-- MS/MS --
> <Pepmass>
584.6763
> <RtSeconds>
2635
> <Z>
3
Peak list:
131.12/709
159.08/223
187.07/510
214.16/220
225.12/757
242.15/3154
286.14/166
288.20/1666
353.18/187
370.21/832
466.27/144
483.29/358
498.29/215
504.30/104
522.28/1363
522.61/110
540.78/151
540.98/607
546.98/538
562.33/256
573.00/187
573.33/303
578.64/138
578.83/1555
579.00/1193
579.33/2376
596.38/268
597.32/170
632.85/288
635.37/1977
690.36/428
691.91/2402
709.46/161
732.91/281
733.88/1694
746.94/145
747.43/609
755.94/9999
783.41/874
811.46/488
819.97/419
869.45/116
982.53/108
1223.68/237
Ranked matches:
* LQQLLLGAELNRDLR, probability 99%
Molecular formula: C76H134N24O23
Calculated monoisotopic mass: 1751.0054 Da
Observed mass: 1751.007 Da
Stretches of unproven order: G7-D13, L14-R15
Fragment ions:
  288.20 y2
  522.28 y9++
  578.83 y10++
  635.37 y11++
  691.91 y12++
  755.94 y13++
  504.30 y13+++
  819.97 y14++
  546.98 y14+++
  242.15 b2
  370.21 b3
  483.29 b4
  596.38 b5
  709.46 b6
  732.91 b13++
  746.94 y13-H2O++
  747.43 y13-NH3++
  811.46 y14-NH3++
  225.12 b2-NH3
  353.18 b3-NH3
  466.27 b4-NH3
  214.16 a2
  579.00 precursor-NH3+++
  579.33 precursor-NH3+++ iso1

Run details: Experimental condition: run type: standard. How were the ions fragmented? By HCD. Origin: chemical peptide synthesis.